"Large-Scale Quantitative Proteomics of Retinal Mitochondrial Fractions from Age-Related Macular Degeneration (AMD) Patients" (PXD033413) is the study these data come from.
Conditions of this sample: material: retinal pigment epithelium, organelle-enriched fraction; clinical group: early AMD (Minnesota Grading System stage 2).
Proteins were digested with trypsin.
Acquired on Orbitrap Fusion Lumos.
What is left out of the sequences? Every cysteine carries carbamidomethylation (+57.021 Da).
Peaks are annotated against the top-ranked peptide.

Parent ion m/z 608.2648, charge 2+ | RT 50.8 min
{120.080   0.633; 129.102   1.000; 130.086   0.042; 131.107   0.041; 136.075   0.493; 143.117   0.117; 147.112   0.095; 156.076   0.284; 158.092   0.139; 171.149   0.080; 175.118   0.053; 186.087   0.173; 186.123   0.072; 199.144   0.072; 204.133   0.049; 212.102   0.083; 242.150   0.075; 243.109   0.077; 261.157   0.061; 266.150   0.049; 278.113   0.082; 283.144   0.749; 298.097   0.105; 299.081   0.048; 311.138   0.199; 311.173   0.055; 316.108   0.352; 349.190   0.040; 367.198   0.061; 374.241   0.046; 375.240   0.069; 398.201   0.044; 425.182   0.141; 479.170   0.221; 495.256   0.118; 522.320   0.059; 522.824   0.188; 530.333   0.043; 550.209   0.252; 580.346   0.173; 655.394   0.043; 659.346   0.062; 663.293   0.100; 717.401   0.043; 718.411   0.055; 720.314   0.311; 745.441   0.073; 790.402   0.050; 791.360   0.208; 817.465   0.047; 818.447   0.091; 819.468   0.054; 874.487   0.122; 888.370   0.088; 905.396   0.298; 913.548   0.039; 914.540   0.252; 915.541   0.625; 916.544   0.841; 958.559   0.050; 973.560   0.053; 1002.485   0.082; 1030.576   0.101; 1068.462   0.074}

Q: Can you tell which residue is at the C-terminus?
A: The residue is histidine (H).

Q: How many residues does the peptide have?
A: It contains 10 residues.

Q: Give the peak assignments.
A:
a2: 283.144
immonium F: 120.080
immonium Y: 136.075
y2: 316.108
y6: 720.314
y8: 905.396
y1: 156.076
y4: 550.209
y3: 479.170
y7: 791.360
b2: 311.138
internal-NA: 186.087
b3: 425.182
internal-NA-CO: 158.092
y2-H2O: 298.097
y5: 663.293
y8-NH3: 888.370
internal-YN: 278.113
internal-NAG: 243.109
internal-AGL: 242.150
y9: 1068.462

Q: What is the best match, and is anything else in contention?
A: FYNAGLAYCH
Estimated probability: 99%
Competing matches: none close

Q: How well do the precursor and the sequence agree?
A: Expected m/z 608.2662; deviation -2.3 ppm.